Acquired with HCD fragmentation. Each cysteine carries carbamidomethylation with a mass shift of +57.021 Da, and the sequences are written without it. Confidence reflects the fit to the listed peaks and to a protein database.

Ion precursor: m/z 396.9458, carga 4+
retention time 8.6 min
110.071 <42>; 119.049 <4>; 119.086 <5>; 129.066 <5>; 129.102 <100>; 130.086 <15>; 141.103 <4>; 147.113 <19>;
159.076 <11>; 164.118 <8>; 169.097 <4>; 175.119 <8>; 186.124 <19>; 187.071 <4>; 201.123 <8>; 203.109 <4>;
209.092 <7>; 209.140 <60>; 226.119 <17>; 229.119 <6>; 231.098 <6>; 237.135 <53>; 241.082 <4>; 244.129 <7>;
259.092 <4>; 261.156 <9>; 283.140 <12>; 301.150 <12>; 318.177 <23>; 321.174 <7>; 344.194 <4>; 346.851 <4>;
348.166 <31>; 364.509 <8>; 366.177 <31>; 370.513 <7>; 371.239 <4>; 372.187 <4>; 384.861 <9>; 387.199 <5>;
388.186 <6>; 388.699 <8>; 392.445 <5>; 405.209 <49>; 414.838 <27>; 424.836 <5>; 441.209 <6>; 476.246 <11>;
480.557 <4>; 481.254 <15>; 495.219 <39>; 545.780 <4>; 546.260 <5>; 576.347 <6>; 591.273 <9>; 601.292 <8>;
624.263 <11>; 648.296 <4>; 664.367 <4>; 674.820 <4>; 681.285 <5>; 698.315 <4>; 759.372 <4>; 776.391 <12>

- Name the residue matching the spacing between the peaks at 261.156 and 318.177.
  The difference is 57.021, which corresponds to glycine (G), residue mass 57.021.

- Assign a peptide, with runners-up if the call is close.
  HVEEEGKGKDASGNK, very strong, 99%

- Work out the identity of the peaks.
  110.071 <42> [immonium H]; 119.049 <4> [n/a]; 119.086 <5> [n/a]; 129.066 <5> [n/a]; 129.102 <100> [y1-H2O]; 130.086 <15> [y1-NH3]; 141.103 <4> [n/a]; 147.113 <19> [y1];
159.076 <11> [int(AS)]; 164.118 <8> [n/a]; 169.097 <4> [n/a]; 175.119 <8> [n/a]; 186.124 <19> [int(GK)]; 187.071 <4> [int(EG)]; 201.123 <8> [int(VE-CO)]; 203.109 <4> [y4++];
209.092 <7> [n/a]; 209.140 <60> [a2]; 226.119 <17> [n/a]; 229.119 <6> [int(VE)]; 231.098 <6> [int(EE-CO)]; 237.135 <53> [b2]; 241.082 <4> [int(EE-H2O)]; 244.129 <7> [y2-NH3];
259.092 <4> [int(EE)]; 261.156 <9> [y2]; 283.140 <12> [n/a]; 301.150 <12> [y3-NH3]; 318.177 <23> [y3]; 321.174 <7> [y10+++]; 344.194 <4> [n/a]; 346.851 <4> [n/a];
348.166 <31> [b3-H2O]; 364.509 <8> [n/a]; 366.177 <31> [b3]; 370.513 <7> [b10+++]; 371.239 <4> [int(GKGK)]; 372.187 <4> [int(EGKG)]; 384.861 <9> [n/a]; 387.199 <5> [y4-H2O];
388.186 <6> [y4-NH3]; 388.699 <8> [y8++]; 392.445 <5> [p-H2O++++]; 405.209 <49> [y4]; 414.838 <27> [n/a]; 424.836 <5> [n/a]; 441.209 <6> [n/a]; 476.246 <11> [y5];
480.557 <4> [n/a]; 481.254 <15> [y10++]; 495.219 <39> [b4]; 545.780 <4> [y11++]; 546.260 <5> [b10-H2O++]; 576.347 <6> [n/a]; 591.273 <9> [y6]; 601.292 <8> [y12-H2O++];
624.263 <11> [b5]; 648.296 <4> [n/a]; 664.367 <4> [n/a]; 674.820 <4> [y13++]; 681.285 <5> [b6]; 698.315 <4> [n/a]; 759.372 <4> [n/a]; 776.391 <12> [y8]